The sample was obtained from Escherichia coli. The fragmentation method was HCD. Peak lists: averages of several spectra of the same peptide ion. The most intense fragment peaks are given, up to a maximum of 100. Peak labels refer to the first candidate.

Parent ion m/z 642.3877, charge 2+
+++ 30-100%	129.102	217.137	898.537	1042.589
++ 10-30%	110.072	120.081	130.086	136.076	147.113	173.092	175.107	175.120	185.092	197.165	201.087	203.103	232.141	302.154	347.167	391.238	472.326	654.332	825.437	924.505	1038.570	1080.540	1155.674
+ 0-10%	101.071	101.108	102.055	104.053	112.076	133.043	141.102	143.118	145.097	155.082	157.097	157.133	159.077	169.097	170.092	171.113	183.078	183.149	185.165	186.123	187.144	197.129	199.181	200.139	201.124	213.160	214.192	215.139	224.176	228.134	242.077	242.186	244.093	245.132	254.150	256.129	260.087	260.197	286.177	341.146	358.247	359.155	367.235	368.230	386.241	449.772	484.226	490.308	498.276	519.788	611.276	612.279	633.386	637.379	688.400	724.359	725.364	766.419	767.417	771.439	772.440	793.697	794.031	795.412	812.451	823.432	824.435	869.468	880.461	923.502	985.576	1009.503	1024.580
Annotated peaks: 101.11 = a1, 175.12 = y1, 214.19 = a2, 224.18 = b2-18, 242.19 = b2, 358.25 = a4, 368.23 = b4-18, 386.24 = b4, 449.77 = y8(2+), 472.33 = y4, 633.39 = parent-18(2+), 688.40 = y6, 812.45 = b8, 898.54 = y8, 985.58 = y9, 1024.58 = y10-18, 1042.59 = y10, 1155.67 = y11
Candidates, best first:
  KIGSPITDLALR (0.99)
Intensity explained: 23%
Protein: Uncharacterized protein YheO (yheO, P64624)
Protein positions: 73-84
Taxon: Escherichia coli
Order taken from the database: P5-I6, T7-D8, L9-L11